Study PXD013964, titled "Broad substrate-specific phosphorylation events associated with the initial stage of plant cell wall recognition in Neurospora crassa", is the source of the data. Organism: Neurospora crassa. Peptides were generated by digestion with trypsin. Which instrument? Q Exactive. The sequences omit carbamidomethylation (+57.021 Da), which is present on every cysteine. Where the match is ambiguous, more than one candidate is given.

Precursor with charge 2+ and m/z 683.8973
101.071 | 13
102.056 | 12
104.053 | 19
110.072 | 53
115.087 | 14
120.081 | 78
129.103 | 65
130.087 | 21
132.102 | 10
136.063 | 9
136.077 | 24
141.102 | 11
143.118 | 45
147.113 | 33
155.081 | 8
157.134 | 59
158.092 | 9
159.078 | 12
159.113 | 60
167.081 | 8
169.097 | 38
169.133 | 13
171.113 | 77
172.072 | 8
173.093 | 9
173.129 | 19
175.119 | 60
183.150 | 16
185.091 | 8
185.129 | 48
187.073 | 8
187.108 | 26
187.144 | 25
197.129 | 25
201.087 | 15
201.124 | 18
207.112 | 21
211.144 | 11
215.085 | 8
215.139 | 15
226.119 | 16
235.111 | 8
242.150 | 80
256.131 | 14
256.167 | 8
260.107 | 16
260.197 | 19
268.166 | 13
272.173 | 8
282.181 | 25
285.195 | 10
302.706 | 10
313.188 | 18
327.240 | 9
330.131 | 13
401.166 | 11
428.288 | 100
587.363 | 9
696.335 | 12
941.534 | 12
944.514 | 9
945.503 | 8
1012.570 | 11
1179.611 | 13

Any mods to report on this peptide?
No modifications to list.

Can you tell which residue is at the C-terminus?
The residue is lysine (K).

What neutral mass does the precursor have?
1365.780 Da, which is the difference m/z − 1.00728 multiplied by 2.

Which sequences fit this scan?
GLALAAEEALPALK (0.99)

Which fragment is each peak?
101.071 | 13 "?"
102.056 | 12 "E immonium"
104.053 | 19 "?"
110.072 | 53 "?"
115.087 | 14 "?"
120.081 | 78 "?"
129.103 | 65 "y1-H2O"
130.087 | 21 "y1-NH3"
132.102 | 10 "?"
136.063 | 9 "?"
136.077 | 24 "?"
141.102 | 11 "?"
143.118 | 45 "a2"
147.113 | 33 "y1"
155.081 | 8 "?"
157.134 | 59 "?"
158.092 | 9 "?"
159.078 | 12 "?"
159.113 | 60 "?"
167.081 | 8 "?"
169.097 | 38 "?"
169.133 | 13 "?"
171.113 | 77 "b2"
172.072 | 8 "?"
173.093 | 9 "?"
173.129 | 19 "?"
175.119 | 60 "?"
183.150 | 16 "?"
185.091 | 8 "?"
185.129 | 48 "?"
187.073 | 8 "?"
187.108 | 26 "?"
187.144 | 25 "?"
197.129 | 25 "?"
201.087 | 15 "?"
201.124 | 18 "?"
207.112 | 21 "?"
211.144 | 11 "?"
215.085 | 8 "?"
215.139 | 15 "?"
226.119 | 16 "?"
235.111 | 8 "?"
242.150 | 80 "b3"
256.131 | 14 "?"
256.167 | 8 "int. ALA"
260.107 | 16 "?"
260.197 | 19 "y2"
268.166 | 13 "?"
272.173 | 8 "?"
282.181 | 25 "int. ALP"
285.195 | 10 "?"
302.706 | 10 "?"
313.188 | 18 "?"
327.240 | 9 "?"
330.131 | 13 "int. AEE"
401.166 | 11 "int. AAEE"
428.288 | 100 "y4"
587.363 | 9 "?"
696.335 | 12 "?"
941.534 | 12 "y9"
944.514 | 9 "?"
945.503 | 8 "?"
1012.570 | 11 "y10"
1179.611 | 13 "?"